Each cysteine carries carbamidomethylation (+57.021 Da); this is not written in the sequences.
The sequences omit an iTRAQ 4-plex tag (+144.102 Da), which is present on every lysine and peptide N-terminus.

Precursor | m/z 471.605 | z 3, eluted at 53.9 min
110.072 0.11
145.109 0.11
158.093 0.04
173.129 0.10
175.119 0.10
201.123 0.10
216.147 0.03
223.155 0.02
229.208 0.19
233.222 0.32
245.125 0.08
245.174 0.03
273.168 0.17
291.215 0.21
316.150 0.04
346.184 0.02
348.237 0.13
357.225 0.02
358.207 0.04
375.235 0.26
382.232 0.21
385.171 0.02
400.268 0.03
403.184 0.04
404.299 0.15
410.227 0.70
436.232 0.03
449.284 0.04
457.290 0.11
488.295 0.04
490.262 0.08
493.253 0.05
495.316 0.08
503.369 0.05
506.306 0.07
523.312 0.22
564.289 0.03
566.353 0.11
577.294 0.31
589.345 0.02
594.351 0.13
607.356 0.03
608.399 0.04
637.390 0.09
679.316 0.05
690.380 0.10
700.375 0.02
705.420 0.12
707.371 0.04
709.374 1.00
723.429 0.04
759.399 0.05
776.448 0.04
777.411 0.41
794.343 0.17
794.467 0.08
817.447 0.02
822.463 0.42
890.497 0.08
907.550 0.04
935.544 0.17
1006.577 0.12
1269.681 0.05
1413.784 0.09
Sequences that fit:
- QHIISISDLSR | 99%
PTMs: only the fixed ones
Molecular formula: C58[13C]3H105N18[15N]O19
Calculated monoisotopic mass: 1411.7905 Da
Intensity explained: 46%
Source protein: Aspartate carbamoyltransferase catalytic subunit (pyrB, Q5F5P0)
Protein positions: 8-18
Taxon: Neisseria gonorrhoeae
Observed mass: 1411.793 Da
Order taken from the database: L9-S10
Matched peaks:
m/z 110.072: imm H
m/z 145.109: whole tag
m/z 158.093: y1-NH3
m/z 173.129: internal-IS-CO
m/z 175.119: y1
m/z 201.123: internal-IS
m/z 245.125: y2-NH3
m/z 245.174: a1
m/z 273.168: b1
m/z 316.150: internal-ISD
m/z 357.225: y3-H2O
m/z 358.207: y3-NH3
m/z 375.235: y3
m/z 382.232: a2
m/z 403.184: internal-SISD
m/z 410.227: b2
m/z 490.262: y4
m/z 495.316: a3
m/z 523.312: b3
m/z 577.294: y5
m/z 690.380: y6
m/z 705.420: b5-H2O
m/z 723.429: b5
m/z 759.399: y7-H2O
m/z 777.411: y7
m/z 890.497: y8

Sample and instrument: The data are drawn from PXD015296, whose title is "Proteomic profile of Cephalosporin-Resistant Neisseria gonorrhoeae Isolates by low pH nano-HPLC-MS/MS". The sample under study is from Neisseria gonorrhoeae. Experimental condition: material: cells; medium: GC agar; time: 20 h growth; extract: whole-cell lysate, tryptic peptides; itraq channels: reference strain ATCC 49226 (114) and three cephalosporin-resistant clinical isolates (115, 116, 117). The proteins had been digested by trypsin. MS used: Q Exactive.